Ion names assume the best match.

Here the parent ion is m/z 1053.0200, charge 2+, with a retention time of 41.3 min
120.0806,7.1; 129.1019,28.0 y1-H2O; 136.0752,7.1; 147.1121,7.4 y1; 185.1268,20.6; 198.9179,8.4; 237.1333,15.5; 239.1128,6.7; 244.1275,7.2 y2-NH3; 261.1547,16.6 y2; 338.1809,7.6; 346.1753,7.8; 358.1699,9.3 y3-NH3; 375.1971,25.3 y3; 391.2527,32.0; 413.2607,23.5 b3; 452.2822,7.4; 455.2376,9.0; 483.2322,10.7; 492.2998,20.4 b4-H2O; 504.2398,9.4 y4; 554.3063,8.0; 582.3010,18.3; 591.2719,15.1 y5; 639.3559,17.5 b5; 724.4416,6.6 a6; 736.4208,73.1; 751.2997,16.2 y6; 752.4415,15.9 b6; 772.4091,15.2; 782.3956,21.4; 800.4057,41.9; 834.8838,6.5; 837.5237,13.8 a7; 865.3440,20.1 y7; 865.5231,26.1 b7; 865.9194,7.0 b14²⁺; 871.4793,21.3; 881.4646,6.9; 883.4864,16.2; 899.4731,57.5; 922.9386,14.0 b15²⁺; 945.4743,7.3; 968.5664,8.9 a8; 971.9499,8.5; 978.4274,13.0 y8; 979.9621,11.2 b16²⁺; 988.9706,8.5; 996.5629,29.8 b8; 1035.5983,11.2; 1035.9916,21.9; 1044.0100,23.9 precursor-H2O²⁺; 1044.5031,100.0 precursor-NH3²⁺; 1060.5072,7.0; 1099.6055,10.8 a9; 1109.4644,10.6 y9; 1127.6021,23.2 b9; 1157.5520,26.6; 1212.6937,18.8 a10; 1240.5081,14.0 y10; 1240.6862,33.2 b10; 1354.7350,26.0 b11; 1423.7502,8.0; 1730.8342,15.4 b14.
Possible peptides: {"RKQPELLMMLNC[+57.0215]SENNK": 0.99}
Monoisotopic mass: 2104.0228 Da | Mass error: +1.3 ppm | Taxon: Homo sapiens

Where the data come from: The sample comes from Homo sapiens. Experimental condition: strain: HEK293; material: cells; extract: total proteome; method: SILAC labelling; fraction: 12. Peptides were produced with trypsin as the protease. Fragmentation technique: HCD.